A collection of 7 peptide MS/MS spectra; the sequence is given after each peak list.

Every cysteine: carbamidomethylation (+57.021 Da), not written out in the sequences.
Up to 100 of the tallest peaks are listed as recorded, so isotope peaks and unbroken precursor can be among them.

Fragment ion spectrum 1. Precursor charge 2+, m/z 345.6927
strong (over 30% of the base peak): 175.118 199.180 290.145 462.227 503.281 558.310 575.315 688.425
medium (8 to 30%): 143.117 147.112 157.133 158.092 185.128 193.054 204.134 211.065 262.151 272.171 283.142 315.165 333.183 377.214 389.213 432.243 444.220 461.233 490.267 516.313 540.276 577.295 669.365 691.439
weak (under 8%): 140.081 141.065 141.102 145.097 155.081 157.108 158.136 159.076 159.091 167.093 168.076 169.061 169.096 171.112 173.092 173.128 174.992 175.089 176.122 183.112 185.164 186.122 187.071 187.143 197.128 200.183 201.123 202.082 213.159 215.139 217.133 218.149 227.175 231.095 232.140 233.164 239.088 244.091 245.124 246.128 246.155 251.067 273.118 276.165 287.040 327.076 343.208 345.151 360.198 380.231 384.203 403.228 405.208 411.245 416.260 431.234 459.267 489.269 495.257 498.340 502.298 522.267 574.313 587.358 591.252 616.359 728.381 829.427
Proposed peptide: LSNGTAK (probable, 90%)
Assigned peaks:
m/z 147.11: y1 +K
m/z 218.15: y2 +A
m/z 577.30: y6
m/z 201.12: b2 +LS
m/z 315.17: b3 +N
m/z 183.11: b2-H2O
m/z 173.13: a2

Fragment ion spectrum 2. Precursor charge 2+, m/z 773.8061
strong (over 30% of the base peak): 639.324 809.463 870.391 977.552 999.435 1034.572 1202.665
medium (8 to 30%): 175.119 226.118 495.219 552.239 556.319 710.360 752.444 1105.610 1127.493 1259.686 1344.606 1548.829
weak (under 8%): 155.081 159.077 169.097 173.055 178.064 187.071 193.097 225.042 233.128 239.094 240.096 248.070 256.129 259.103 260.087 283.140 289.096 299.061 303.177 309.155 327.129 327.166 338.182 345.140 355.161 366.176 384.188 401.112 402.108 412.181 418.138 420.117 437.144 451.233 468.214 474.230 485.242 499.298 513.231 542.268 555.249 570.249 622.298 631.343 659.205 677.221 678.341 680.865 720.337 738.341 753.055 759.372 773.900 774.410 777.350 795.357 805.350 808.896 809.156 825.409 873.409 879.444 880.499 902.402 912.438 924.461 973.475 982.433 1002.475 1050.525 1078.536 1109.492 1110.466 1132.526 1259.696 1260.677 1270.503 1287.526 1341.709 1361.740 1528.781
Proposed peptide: GDSCQECAPGFYR (confident, 99%)
Assigned peaks:
m/z 175.12: y1 +R
m/z 338.18: y2 +Y
m/z 542.27: y4 +GF
m/z 639.32: y5 +P
m/z 710.36: y6 +A
m/z 870.39: y7 +C
m/z 999.44: y8 +E
m/z 1127.49: y9 +Q
m/z 1287.53: y10 +C
m/z 173.06: b2 +GD
m/z 260.09: b3 +S
m/z 420.12: b4 +C
m/z 677.22: b6 +QE
m/z 622.30: y5-NH3
m/z 1110.47: y9-NH3
m/z 555.25: y9-H2O++
m/z 1270.50: y10-NH3
m/z 402.11: b4-H2O
m/z 659.21: b6-H2O
m/z 226.12: int(APG)
m/z 418.14: int(CQE)

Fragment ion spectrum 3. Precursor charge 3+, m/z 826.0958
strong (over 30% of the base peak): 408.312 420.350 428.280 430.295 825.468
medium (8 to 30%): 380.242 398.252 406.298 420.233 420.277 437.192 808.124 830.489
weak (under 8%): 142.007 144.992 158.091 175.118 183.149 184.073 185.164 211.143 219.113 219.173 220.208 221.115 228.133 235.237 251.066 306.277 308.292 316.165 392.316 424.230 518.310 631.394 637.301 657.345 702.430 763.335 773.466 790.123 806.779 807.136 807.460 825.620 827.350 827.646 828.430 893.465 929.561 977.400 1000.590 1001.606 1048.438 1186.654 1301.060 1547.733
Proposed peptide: AFPLPMSFGQDVDAAVGAALVMLR (probable, 90%)
Assigned peaks:
m/z 175.12: y1 +R
m/z 518.31: y4 +VML
m/z 631.39: y5 +L
m/z 702.43: y6 +A
m/z 773.47: y7 +A
m/z 830.49: y8 +G
m/z 929.56: y9 +V
m/z 1000.59: y10 +A
m/z 1186.65: y12 +DA
m/z 219.11: b2 +AF
m/z 316.17: b3 +P
m/z 657.35: b6 +LPM
m/z 158.09: y1-NH3

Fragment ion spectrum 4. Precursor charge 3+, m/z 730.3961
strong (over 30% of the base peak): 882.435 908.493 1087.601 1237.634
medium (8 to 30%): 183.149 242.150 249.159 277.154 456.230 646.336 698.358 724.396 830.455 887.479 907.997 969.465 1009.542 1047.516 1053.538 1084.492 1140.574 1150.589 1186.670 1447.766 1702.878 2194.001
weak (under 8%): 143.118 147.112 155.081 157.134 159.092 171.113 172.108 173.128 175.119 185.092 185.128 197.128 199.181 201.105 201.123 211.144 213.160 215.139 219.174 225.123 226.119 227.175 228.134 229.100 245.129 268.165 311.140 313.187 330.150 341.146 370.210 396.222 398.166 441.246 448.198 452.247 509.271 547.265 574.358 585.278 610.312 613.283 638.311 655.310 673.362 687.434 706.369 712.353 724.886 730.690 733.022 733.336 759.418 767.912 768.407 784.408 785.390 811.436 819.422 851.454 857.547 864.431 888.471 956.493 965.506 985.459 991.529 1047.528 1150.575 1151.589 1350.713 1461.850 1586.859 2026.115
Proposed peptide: IQQALTSPLPMTPILEGSHR (confident, 99%)
Assigned peaks:
m/z 175.12: y1 +R
m/z 456.23: y4 +GSH
m/z 585.28: y5 +E
m/z 698.36: y6 +L
m/z 811.44: y7 +I
m/z 908.49: y8 +P
m/z 1009.54: y9 +T
m/z 1140.57: y10 +M
m/z 1237.63: y11 +P
m/z 1350.71: y12 +L
m/z 1447.77: y13 +P
m/z 724.40: y13++
m/z 767.91: y14++ +S
m/z 242.15: b2 +IQ
m/z 370.21: b3 +Q
m/z 441.25: b4 +A
m/z 991.53: y9-H2O
m/z 610.31: y11-H2O++
m/z 965.51: y18-H2O++
m/z 225.12: b2-NH3
m/z 313.19: int(QAL)
m/z 330.15: int(PMT)

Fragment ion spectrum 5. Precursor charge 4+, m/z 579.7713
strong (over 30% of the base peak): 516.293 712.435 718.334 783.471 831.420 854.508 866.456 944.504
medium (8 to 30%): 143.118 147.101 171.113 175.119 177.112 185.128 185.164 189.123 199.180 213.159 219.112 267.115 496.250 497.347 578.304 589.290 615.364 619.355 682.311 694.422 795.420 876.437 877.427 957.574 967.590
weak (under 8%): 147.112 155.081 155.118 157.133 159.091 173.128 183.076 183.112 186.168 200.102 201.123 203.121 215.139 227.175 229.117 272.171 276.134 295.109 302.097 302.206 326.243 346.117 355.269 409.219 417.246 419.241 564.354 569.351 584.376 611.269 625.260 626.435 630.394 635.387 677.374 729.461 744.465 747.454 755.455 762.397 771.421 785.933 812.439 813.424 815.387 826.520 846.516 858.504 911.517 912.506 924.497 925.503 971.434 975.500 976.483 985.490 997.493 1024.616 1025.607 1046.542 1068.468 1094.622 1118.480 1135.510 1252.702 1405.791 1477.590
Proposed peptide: CNAAYPHLAHLPSAMADSSFR (probable, 90%)
Assigned peaks:
m/z 175.12: y1 +R
m/z 409.22: y3 +SF
m/z 496.25: y4 +S
m/z 611.27: y5 +D
m/z 682.31: y6 +A
m/z 971.43: y9 +SAM
m/z 1068.47: y10 +P
m/z 346.12: b3 +CNA
m/z 1135.51: b10
m/z 1118.48: b10-NH3

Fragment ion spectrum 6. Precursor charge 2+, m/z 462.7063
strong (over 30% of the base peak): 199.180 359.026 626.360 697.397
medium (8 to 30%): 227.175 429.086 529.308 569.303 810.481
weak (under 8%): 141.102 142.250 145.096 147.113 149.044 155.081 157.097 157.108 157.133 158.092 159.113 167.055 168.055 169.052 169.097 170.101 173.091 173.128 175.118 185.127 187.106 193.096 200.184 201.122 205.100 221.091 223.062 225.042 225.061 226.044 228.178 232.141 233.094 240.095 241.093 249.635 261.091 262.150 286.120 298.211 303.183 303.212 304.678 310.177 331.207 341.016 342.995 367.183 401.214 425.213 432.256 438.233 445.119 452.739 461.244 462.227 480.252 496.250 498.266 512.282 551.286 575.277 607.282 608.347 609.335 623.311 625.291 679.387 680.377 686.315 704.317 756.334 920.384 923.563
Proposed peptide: GYEEDVGR (probable, 90%)
Assigned peaks:
m/z 175.12: y1 +R
m/z 232.14: y2 +G
m/z 331.21: y3 +V
m/z 575.28: y5 +ED
m/z 704.32: y6 +E
m/z 221.09: b2 +GY
m/z 157.11: y1-H2O
m/z 158.09: y1-NH3
m/z 686.32: y6-H2O
m/z 193.10: a2

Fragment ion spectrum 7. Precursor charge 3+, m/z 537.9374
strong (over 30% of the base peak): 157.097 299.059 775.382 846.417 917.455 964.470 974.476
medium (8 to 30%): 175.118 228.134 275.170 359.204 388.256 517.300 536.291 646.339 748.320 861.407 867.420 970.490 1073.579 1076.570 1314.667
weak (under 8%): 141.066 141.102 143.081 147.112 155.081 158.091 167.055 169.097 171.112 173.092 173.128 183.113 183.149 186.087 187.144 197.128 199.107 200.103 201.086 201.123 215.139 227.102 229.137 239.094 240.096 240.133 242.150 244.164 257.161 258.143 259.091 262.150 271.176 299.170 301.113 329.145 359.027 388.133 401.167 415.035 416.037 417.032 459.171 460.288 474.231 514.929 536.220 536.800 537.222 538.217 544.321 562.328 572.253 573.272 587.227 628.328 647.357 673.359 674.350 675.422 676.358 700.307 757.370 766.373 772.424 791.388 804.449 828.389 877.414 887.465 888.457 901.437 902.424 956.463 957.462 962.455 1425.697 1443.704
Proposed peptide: APESEKPAQSLDPSR (probable, 90%)
Assigned peaks:
m/z 175.12: y1 +R
m/z 262.15: y2 +S
m/z 359.20: y3 +P
m/z 474.23: y4 +D
m/z 674.35: y6 +SL
m/z 970.49: y9 +PAQ
m/z 1314.67: y12 +SEK
m/z 1443.70: y13 +E
m/z 169.10: b2 +AP
m/z 158.09: y1-NH3
m/z 1425.70: y13-H2O
m/z 141.10: a2

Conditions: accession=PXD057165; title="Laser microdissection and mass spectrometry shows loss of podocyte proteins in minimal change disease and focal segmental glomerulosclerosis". The sample under study is from Homo sapiens. FFPE kidney sections on PEN slides, deparaffinized; glomeruli laser-microdissected; proteins extracted by heating at 98°C in Tris/zwittergent, reduced with TCEP, alkylated with iodoacetamide, digested with trypsin/LysC; label-free LC-MS/MS on Q Exactive. Digestion: trypsin. The instrument used was Q Exactive.